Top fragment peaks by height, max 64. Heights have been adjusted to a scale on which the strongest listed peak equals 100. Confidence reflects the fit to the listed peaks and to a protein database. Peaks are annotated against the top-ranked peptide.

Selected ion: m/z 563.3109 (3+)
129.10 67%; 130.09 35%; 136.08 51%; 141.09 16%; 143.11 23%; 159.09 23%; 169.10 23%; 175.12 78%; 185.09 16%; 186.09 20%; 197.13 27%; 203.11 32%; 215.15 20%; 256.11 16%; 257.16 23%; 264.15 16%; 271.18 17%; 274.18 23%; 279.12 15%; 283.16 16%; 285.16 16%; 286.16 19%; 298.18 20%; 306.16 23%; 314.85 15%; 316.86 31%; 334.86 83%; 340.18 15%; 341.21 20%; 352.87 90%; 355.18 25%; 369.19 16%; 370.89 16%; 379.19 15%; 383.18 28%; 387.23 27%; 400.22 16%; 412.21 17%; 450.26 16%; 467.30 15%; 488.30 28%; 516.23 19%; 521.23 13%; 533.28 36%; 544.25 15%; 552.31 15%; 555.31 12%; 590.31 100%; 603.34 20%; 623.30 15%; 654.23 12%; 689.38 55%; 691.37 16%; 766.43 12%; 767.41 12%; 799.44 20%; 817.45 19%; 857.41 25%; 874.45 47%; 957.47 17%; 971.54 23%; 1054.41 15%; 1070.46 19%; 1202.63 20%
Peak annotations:
m/z 175.12: y1
m/z 306.16: y2
m/z 533.28: y4
m/z 590.31: y5
m/z 689.38: y6
m/z 817.45: y7
m/z 874.45: y8
m/z 1202.63: y12
m/z 387.23: b4
m/z 957.47: y9-18
m/z 298.18: b3-18
m/z 285.16: int. GQV
Matches:
  TTIAVVGATGQVGQVMR (confident)
Modified residues: none; Chemical formula: C71H126N22O23S; Monoisotopic mass: 1686.9087 Da; Error: +1.3 ppm; Bond coverage: 9 of 16; Protein match: Aspartate-semialdehyde dehydrogenase (asd, P0C1D8); Residues: 2-18; Stretches of unproven order: T1-A4, V6-T9, Q14-V15

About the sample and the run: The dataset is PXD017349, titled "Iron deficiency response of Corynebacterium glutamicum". The sample material stems from Corynebacterium glutamicum ATCC 13032. The sample: strain: ATCC 13032; genotype: wild type; material: cells; medium: glucose minimal medium; time: late exponential phase; treatment: regular iron; dose: 36 µM iron. Proteins were subjected to digestion with trypsin. The peptides were measured on TripleTOF 6600.